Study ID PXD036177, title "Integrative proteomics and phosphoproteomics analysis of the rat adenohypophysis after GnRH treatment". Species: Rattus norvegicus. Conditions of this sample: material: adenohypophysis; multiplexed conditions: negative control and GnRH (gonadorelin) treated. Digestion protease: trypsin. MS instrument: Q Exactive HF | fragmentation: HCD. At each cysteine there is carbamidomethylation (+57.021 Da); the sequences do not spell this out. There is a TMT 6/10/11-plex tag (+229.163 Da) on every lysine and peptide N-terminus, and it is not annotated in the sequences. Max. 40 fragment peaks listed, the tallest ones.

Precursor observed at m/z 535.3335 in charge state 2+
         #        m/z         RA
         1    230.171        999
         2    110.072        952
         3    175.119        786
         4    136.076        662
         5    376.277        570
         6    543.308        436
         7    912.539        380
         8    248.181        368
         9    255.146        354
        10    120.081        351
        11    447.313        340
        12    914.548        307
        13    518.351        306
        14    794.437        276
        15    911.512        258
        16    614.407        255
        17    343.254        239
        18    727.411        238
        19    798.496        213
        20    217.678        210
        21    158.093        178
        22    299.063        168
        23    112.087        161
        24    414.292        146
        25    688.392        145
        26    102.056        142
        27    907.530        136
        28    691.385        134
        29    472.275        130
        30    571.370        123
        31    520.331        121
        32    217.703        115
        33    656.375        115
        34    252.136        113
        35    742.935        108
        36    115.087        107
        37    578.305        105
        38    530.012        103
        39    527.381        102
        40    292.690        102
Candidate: LALSPSPR - confident, 99%
Modified residues: only the fixed ones
Error: +2.8 ppm
Backbone bonds with an ion: 6 of 7
From protein: Integrator complex subunit 7 (Ints7, A0ABK0LTG8)
Protein's organism: Rattus norvegicus
Precursor neutral mass: 1068.652 Da
Ions assigned: y1 175.119, y6 656.375, y7 727.411, b1 343.254, b2 414.292, b3 527.381, b4 614.407, b6 798.496, y1-NH3 158.093, y2-NH3 255.146, imm. R-NH3 112.087, whole tag 230.171